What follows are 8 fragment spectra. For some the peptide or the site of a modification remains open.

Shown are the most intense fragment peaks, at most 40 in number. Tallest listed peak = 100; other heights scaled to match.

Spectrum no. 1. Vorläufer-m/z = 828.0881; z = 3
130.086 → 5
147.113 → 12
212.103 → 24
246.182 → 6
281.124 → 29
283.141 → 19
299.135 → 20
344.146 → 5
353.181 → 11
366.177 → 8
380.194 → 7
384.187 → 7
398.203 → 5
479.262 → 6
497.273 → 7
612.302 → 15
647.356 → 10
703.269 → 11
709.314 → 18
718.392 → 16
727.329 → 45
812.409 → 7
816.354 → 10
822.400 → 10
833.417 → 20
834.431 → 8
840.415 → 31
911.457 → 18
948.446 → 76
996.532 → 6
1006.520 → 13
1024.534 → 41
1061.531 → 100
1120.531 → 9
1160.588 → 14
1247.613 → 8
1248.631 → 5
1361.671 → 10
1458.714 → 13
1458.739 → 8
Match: LAPGQTIDDIPNSVLDDAC(+57.02)QLVK
Assignment confidence: secure
Peaks accounted for: 147.113 [y1], 246.182 [y2], 647.356 [y5], 718.392 [y6], 833.417 [y7], 948.446 [y8], 1061.531 [y9], 1160.588 [y10], 1247.613 [y11], 1361.671 [y12], 1458.714 [y13], 911.457 [b9], 1024.534 [b10], 130.086 [y1-NH3], 1006.520 [b10-H2O], 996.532 [a10], 822.400 [prec-NH3^3], 212.103 [internal-PN], 281.124 [internal-PNS-H2O], 283.141 [internal-PGQ], 299.135 [internal-PNS], 344.146 [internal-IDD], 384.187 [internal-PGQT], 398.203 [internal-PNSV], 497.273 [internal-PGQTI], 612.302 [internal-PGQTID]

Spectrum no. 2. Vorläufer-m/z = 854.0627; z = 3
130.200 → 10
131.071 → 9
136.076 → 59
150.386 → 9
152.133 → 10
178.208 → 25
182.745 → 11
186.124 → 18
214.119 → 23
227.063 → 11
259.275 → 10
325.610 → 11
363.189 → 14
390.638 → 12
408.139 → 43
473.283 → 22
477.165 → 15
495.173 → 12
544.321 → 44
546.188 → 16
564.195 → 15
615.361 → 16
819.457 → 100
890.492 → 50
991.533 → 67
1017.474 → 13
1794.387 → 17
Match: (+42.01)-SDYSSMATLQNNSQTAGFAAAVQR
Assignment confidence: probable
Peaks accounted for: 473.283 [y4], 544.321 [y5], 615.361 [y6], 819.457 [y8], 890.492 [y9], 991.533 [y10], 408.139 [b3], 495.173 [b4], 227.063 [b2-H2O], 477.165 [b4-H2O], 564.195 [b5-H2O], 214.119 [internal-AAA], 136.076 [Y immonium]

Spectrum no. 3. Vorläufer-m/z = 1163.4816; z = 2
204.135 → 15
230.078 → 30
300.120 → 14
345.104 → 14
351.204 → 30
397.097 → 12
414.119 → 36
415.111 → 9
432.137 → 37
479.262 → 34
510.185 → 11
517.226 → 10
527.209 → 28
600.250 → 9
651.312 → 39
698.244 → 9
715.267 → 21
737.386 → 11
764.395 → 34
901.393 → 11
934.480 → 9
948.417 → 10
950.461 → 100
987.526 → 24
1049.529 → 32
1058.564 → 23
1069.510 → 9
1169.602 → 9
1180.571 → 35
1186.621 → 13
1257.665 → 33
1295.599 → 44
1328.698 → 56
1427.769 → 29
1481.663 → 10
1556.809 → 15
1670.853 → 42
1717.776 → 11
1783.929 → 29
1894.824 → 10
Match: DNSDPSDNWDMVGELGDGAFGK
Assignment confidence: secure
Peaks accounted for: 204.135 [y2], 351.204 [y3], 479.262 [y5], 651.312 [y7], 764.395 [y8], 950.461 [y10], 1049.529 [y11], 1180.571 [y12], 1295.599 [y13], 1481.663 [y14], 1894.824 [y18], 230.078 [b2], 432.137 [b4], 415.111 [b4-NH3], 300.120 [internal-SDP], 715.267 [internal-PSDNWD]

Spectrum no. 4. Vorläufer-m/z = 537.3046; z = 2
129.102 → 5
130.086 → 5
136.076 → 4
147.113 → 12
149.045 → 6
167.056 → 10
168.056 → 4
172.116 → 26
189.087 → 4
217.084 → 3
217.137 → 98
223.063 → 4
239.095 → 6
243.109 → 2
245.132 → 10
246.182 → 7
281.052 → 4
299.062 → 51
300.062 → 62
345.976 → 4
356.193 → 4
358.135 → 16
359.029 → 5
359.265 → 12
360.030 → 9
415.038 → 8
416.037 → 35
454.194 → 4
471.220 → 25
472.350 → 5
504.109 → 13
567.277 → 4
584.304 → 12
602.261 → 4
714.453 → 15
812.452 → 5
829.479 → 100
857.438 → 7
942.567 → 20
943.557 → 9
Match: MIDNQIIVK
Assignment confidence: secure
Peaks accounted for: 147.113 [y1], 246.182 [y2], 359.265 [y3], 472.350 [y4], 714.453 [y6], 829.479 [y7], 942.567 [y8], 245.132 [b2], 602.261 [b5], 129.102 [y1-H2O], 130.086 [y1-NH3], 812.452 [y7-NH3], 217.137 [a2], 243.109 [internal-NQ], 356.193 [internal-NQI], 358.135 [internal-DNQ], 471.220 [internal-IDNQ]

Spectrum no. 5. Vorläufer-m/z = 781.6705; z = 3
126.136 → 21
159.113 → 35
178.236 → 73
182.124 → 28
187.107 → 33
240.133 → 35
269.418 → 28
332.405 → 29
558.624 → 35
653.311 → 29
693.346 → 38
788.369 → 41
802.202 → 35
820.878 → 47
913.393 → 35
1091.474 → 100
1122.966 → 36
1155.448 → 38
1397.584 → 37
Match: VSSDEANDKLEC(+57.02)GASSM(+15.99)QGWR
Assignment confidence: uncertain
Peaks accounted for: 1155.448 [y10], 1397.584 [y12], 913.393 [y16^2], 187.107 [b2], 1091.474 [y10-CH4SO], 159.113 [a2]

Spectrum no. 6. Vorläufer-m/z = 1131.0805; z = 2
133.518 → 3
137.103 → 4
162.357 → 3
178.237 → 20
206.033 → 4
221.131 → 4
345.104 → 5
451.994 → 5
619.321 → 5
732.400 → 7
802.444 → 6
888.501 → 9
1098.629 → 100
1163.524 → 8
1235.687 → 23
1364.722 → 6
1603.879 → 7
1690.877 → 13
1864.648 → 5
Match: ILNDDSPAAEHPLGVLTTQNR
Assignment confidence: probable
Peaks accounted for: 619.321 [y5], 732.400 [y6], 888.501 [y8], 1098.629 [y10], 1235.687 [y11], 1364.722 [y12], 1603.879 [y15], 802.444 [y15^2], 1690.877 [y16], 1163.524 [b11], 345.104 [internal-NDD]

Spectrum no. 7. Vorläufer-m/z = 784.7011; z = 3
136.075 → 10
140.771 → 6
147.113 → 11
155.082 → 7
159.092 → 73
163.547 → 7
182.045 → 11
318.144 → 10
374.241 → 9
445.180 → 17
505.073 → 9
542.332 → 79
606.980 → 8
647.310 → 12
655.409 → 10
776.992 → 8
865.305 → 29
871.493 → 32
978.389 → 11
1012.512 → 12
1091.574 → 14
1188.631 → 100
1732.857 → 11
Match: DM(+15.99)GTPSEMIWPGYSELPAVQK
Assignment confidence: uncertain
Other possibilities: DMGTPSEM(+15.99)IWPGYSELPAVQK, uncertain
Peaks accounted for under the best match: 147.113 [y1], 374.241 [y3], 542.332 [y5], 655.409 [y6], 871.493 [y8], 1091.574 [y10], 1188.631 [y11], 865.305 [b8], 978.389 [b9], 155.082 [internal-PG], 318.144 [internal-PGY], 136.075 [Y immonium], 159.092 [W immonium]

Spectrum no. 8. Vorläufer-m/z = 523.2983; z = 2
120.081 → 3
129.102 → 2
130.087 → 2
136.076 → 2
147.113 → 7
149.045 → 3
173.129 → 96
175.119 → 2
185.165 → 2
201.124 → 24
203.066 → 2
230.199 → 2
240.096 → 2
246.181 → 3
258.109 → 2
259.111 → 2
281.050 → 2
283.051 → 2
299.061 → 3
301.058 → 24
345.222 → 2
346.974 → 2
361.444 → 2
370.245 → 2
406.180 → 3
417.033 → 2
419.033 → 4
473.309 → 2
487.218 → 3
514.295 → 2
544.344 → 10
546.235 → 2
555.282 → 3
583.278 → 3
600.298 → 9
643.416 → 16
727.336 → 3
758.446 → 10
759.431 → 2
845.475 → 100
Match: SLSDVANIVK
Assignment confidence: secure
Peaks accounted for: 147.113 [y1], 246.181 [y2], 473.309 [y4], 544.344 [y5], 643.416 [y6], 758.446 [y7], 845.475 [y8], 201.124 [b2], 129.102 [y1-H2O], 130.087 [y1-NH3], 555.282 [b6-H2O], 173.129 [a2], 514.295 [prec-H2O^2], 203.066 [internal-SD]

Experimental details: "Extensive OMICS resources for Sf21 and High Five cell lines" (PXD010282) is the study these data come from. The study's record names Spodoptera frugiperda and Trichoplusia ni. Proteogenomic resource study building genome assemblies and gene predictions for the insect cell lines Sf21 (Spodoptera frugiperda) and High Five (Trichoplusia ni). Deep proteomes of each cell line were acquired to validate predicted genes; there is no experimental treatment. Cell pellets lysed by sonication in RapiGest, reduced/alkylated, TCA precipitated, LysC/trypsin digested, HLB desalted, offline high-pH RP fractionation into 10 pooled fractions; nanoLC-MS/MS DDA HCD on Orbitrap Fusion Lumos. Digest: trypsin. Peaks come from MaxQuant's processed lists, in which most multiply charged fragments are given as 1+.